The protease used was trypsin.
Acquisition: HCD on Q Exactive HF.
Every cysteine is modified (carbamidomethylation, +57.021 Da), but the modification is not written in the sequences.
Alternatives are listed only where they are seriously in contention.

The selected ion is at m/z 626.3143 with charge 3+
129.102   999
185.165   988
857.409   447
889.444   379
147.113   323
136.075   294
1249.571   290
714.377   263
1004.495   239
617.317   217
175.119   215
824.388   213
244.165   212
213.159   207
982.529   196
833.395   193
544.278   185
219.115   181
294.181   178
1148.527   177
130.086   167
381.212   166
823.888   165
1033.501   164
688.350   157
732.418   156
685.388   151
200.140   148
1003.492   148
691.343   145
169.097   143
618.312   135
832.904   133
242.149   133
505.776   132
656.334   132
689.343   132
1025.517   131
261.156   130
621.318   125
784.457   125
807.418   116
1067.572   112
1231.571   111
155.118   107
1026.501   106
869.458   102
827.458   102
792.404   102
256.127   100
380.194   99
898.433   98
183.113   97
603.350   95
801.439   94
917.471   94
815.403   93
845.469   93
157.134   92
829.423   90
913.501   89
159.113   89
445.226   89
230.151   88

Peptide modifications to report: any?
No, none to report.

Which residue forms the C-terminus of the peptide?
That is lysine (K).

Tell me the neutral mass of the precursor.
1875.921 Da; that is (m/z − 1.00728) times 3.

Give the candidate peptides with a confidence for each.
VIEGTKTDGSPTFYSFK
Conf.: 99%

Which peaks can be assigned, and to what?
147.113 = y1, 294.181 = y2, 381.212 = y3, 544.278 = y4, 691.343 = y5, 889.444 = y7, 445.226 = y7^2, 1033.501 = y9, 1148.527 = y10, 1249.571 = y11, 689.343 = y12^2, 832.904 = y15^2, 213.159 = b2, 129.102 = y1-18, 130.086 = y1-17, 1231.571 = y11-18, 823.888 = y15-18^2, 824.388 = y15-17^2, 857.409 = b16-17^2, 185.165 = a2, 230.151 = TK internal, 136.075 = imm Y